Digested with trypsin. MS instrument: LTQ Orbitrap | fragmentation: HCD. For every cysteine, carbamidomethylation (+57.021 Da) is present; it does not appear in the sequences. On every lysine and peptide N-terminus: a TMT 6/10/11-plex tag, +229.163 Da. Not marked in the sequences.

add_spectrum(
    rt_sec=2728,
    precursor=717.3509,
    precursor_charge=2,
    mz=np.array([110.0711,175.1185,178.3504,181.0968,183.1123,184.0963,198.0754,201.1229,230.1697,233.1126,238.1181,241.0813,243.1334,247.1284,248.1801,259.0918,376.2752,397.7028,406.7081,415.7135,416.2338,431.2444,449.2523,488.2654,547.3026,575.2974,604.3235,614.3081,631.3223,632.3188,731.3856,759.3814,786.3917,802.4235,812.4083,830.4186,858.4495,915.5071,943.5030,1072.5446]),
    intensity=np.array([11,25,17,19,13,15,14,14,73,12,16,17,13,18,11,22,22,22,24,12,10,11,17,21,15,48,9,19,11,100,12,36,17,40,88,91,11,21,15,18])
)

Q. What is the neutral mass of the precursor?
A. 1432.687 Da. Working: subtract the proton mass 1.00728 from the m/z, then multiply by 2.

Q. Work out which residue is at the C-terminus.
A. It is aspartate (D).

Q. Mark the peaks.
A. y2 +VD = 233.1126, b3 +GGS = 431.2444, b4 +G = 488.2654, b5 +S = 575.2974, b6 +G = 632.3188, b8 +PT = 830.4186, b9 +I = 943.5030, b10 +E = 1072.5446, b6-H2O = 614.3081, b8-H2O = 812.4083, a5 = 547.3026, a6 = 604.3235, a8 = 802.4235, a9 = 915.5071, internal-EE-H2O = 241.0813, internal-IE = 243.1334, internal-EE = 259.0918, intact tag = 230.1697

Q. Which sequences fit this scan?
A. GGSGSGPTIEEVD, 99%

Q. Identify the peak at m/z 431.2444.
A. That's b3 at m/z 431.2444, in other words the first 3 residues (GGS), charge 1+.

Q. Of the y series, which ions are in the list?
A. y2.

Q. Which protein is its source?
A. Heat shock 70 kDa protein 1A (HSPA1A, P0DMV8, Homo sapiens), residues 629 to 641.

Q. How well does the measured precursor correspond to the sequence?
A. The mass error is -0.8 ppm, as the calculated m/z is 717.3515.